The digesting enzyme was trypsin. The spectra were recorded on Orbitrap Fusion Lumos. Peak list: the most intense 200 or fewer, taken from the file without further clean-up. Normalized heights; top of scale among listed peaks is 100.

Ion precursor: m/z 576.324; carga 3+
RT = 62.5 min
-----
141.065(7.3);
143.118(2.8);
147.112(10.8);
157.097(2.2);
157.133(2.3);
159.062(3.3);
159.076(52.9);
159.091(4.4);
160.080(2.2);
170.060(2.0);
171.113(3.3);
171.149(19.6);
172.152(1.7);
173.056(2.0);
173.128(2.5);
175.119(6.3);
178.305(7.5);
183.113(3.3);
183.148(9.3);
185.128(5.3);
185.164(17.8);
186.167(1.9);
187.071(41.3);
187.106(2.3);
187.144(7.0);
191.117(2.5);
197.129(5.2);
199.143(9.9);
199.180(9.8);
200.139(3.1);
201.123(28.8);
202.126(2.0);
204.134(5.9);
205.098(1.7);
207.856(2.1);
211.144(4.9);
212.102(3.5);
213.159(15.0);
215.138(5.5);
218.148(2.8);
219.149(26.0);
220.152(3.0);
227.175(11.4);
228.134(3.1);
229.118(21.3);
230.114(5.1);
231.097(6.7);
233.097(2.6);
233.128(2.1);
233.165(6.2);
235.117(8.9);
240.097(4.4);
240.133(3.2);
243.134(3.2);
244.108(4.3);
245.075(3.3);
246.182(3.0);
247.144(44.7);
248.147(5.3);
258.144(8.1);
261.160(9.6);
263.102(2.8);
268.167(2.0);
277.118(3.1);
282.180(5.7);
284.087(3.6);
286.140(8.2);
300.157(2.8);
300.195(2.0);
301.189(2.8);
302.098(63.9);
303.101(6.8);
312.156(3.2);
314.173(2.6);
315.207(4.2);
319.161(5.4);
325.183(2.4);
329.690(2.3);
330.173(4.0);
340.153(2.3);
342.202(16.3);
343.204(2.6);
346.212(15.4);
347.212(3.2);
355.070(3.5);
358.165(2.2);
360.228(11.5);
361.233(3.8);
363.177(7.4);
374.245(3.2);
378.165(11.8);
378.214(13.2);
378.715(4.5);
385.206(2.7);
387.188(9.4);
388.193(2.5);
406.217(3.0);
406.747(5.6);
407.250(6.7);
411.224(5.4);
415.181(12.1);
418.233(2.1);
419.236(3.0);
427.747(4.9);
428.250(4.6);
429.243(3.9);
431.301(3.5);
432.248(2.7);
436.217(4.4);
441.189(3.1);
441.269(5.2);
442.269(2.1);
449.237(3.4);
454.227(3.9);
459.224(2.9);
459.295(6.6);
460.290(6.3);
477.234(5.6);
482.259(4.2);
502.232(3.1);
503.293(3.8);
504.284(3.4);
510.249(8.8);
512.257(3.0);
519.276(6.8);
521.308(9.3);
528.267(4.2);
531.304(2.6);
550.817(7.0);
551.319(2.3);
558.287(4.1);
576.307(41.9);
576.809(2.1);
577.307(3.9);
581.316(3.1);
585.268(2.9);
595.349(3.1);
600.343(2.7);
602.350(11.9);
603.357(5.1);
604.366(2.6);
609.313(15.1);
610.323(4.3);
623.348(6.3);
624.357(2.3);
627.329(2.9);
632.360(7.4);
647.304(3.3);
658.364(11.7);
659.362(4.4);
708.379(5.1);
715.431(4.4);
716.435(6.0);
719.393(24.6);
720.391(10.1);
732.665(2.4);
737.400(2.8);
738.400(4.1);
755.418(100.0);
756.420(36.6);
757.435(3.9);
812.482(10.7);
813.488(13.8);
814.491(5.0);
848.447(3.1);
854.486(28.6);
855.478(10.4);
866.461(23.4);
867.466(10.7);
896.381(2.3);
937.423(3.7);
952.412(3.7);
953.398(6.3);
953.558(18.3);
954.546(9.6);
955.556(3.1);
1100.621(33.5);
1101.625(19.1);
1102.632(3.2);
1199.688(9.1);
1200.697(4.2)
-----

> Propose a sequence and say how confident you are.
DADILVFVVPHQFVK
Reliability: near certain

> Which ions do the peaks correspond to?
147.112	y1
159.076	a2
160.080	a2 iso1
171.149	internal VV-28
172.152	internal VV-28 iso1
185.164	internal LV-28
186.167	internal LV-28 iso1
187.071	b2
197.129	y3^2
199.143	internal VV
199.180	internal IL-28
201.123	internal DI-28
202.126	internal DI-28 iso1
213.159	internal LV
219.149	internal VF-28
220.152	internal VF-28 iso1
227.175	internal IL
229.118	internal DI
235.117	internal PH
246.182	y2
247.144	internal VF
248.147	internal VF iso1
261.160	y4^2
284.087	b3-18
300.157	internal ADI
302.098	b3
303.101	b3 iso1
329.690	y5^2
342.202	internal DIL
343.204	internal DIL iso1
346.212	internal VFV
347.212	internal VFV iso1
360.228	internal LVF
361.233	internal LVF iso1
363.177	internal PHQ
378.214	y6^2
378.715	y6^2 iso1
387.188	a4
388.193	a4 iso1
415.181	b4
419.236	y7-17^2
427.747	y7^2
428.250	y7^2 iso1
441.269	internal DILV
442.269	internal DILV iso1
459.295	internal LVFV
503.293	y4-18
504.284	y4-17
510.249	b5-18
512.257	internal HQFV
521.308	y4
528.267	b5
550.817	y9^2
551.319	y9^2 iso1
600.343	y10^2
609.313	internal PHQFV
627.329	b6
658.364	y5
659.362	y5 iso1
738.400	y6-17
755.418	y6
756.420	y6 iso1
854.486	y7
953.558	y8
1100.621	y9
1101.625	y9 iso1
1102.632	y9 iso2
1199.688	y10
1200.697	y10 iso1

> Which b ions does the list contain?
b2, b3, b4, b5 and b6.

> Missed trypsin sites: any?
Missed sites: 0.

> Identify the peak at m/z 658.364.
Assignment for m/z 658.364: y5, i.e. the last 5 residues (HQFVK), charge 1+.